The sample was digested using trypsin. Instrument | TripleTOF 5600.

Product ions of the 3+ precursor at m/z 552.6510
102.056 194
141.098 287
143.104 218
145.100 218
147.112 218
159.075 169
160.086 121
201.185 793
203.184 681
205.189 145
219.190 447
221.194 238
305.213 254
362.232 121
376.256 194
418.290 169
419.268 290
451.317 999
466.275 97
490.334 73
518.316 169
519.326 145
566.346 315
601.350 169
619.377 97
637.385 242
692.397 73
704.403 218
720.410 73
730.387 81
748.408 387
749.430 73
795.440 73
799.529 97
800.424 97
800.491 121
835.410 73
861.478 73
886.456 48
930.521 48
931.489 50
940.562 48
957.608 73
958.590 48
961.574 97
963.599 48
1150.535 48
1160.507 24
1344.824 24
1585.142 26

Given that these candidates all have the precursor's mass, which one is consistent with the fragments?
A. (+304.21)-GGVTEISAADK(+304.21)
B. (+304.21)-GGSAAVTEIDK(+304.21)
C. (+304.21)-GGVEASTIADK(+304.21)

A fits best. A count of matched b and y ions gives 8 for A, 3 for B and 5 for C.

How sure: 0.99
Fragment ions:
  451.317 y1
  748.408 b5
  566.346 y2
  305.213 cleaved tag
  637.385 y3
  102.056 Imm-E
  518.316 b3
  601.350 b4-18
  362.232 b1
  619.377 b4
  730.387 b5-18
  490.334 a3
  720.410 a5
  795.440 y5
  861.478 b6
  930.521 b7-18